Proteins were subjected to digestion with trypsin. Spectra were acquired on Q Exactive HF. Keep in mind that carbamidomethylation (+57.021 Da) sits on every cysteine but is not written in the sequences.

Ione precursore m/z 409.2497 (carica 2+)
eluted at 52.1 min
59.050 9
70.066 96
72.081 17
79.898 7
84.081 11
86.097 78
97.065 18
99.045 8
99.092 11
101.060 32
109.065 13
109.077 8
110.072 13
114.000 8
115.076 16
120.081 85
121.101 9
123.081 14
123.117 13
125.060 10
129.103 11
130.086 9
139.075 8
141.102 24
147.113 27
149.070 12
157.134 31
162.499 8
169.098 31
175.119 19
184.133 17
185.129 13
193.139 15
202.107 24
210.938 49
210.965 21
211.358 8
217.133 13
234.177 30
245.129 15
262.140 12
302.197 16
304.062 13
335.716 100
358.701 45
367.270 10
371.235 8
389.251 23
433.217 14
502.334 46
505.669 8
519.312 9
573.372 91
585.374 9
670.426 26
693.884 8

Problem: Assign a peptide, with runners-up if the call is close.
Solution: FPALTIR
Probability correct: 98%

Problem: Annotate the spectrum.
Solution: 335.716 y6++; 70.066 immonium P; 573.372 y5; 120.081 immonium F; 86.097 immonium L/I; 502.334 y4; 157.134 int. AL-CO; 169.098 int. PA; 670.426 y6; 141.102 int. PA-CO; 389.251 y3; 175.119 y1; 245.129 b2; 185.129 int. AL; 217.133 a2

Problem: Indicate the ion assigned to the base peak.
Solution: The annotation at m/z 335.716 is y6++, which stands for the last 6 residues (PALTIR), charge 2+.

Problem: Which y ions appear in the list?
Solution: y1, y3, y4, y5 and y6.

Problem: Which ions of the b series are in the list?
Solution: b2.

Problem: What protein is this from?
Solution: Phospholipase, patatin family protein (TGME49_232600, S8EZQ6), residues 609 to 615.